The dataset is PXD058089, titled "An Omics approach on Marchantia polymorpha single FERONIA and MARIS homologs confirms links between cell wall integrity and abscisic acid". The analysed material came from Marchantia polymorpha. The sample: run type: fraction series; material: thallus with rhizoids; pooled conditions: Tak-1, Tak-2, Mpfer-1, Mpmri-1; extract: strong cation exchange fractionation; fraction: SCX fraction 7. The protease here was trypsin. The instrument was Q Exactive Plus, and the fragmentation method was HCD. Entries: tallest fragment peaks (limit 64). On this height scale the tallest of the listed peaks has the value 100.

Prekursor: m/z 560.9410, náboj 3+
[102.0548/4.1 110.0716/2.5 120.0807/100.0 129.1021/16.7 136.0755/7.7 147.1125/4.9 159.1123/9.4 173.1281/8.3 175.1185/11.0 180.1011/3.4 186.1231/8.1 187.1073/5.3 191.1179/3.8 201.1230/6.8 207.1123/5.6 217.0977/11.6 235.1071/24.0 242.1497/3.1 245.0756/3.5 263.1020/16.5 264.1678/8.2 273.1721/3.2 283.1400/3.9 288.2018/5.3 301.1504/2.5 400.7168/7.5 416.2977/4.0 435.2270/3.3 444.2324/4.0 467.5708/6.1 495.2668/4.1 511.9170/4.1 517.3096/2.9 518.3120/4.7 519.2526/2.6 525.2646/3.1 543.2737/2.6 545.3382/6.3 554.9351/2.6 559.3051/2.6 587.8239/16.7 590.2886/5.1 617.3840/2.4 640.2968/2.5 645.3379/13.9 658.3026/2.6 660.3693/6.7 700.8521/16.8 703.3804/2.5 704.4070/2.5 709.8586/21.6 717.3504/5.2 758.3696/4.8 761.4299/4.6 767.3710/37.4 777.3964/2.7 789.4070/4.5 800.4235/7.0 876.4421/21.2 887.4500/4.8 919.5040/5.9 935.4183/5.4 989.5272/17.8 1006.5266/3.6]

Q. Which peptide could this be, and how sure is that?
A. FDEDGKLSEDEKIR
Posterior probability: 99%
Other possibilities: -

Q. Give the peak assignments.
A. F immonium 120.0807 | y_13^2+ 767.3710 | a_2 235.1071 | y_12^2+ 709.8586 | y_7 876.4421 | y_8 989.5272 | y_12-H2O^2+ 700.8521 | y_10^2+ 587.8239 | b_2 263.1020 | y_11^2+ 645.3379 | y_1 175.1185 | internal-LS-CO 173.1281 | y_4-H2O^2+ 264.1678 | internal-GK 186.1231 | internal-LS 201.1230 | y_5 660.3693 | y_4 545.3382 | y_2 288.2018 | y_13-H2O^2+ 758.3696 | y_6 789.4070 | E immonium 102.0548 | y_8^2+ 495.2668 | y_13^3+ 511.9170 | y_3 416.2977 | internal-DE 245.0756 | y_4^2+ 273.1721 | parent-H2O^3+ 554.9351 | internal-DGK 301.1504